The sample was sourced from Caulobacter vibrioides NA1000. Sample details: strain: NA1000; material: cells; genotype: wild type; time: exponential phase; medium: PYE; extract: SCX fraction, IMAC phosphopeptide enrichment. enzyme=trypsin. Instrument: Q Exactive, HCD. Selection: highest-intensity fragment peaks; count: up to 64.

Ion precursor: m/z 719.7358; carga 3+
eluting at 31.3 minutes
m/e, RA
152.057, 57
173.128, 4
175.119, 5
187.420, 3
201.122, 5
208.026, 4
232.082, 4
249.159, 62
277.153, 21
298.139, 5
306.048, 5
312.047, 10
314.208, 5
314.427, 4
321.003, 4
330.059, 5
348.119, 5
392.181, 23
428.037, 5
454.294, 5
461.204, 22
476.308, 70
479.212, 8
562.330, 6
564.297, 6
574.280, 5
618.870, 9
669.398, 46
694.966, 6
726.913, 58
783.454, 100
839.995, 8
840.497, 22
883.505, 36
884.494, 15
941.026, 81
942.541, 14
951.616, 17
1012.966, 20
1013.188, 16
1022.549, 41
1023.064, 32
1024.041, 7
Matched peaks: 175.119 [y1]; 951.616 [y8]; 476.308 [y8++]; 562.330 [y10++]; 618.870 [y11++]; 669.398 [y12++]; 726.913 [y13++]; 783.454 [y14++]; 839.995 [y15++]; 883.505 [y16++]; 941.026 [y17++]; 1022.549 [y18++]; 277.153 [b2]; 392.181 [b3]; 479.212 [b4]; 461.204 [b4-H2O]; 574.280 [b5-H2O]; 249.159 [a2]; 173.128 [int SI-CO]; 201.122 [int SI]; 314.208 [int SII]
Interpretation: IYDSIIDTIGDTPLVRLPR
How sure: very high
Alternatives: none close
Modified residues: none; Molecular formula: C97H161N25O30; Monoisotopic mass: 2156.1841 Da; Mass error: +0.7 ppm; Explained intensity: 71%; Bonds covered: 11 of 18; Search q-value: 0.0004; Protein's organism: Caulobacter vibrioides; Observed mass: 2156.186 Da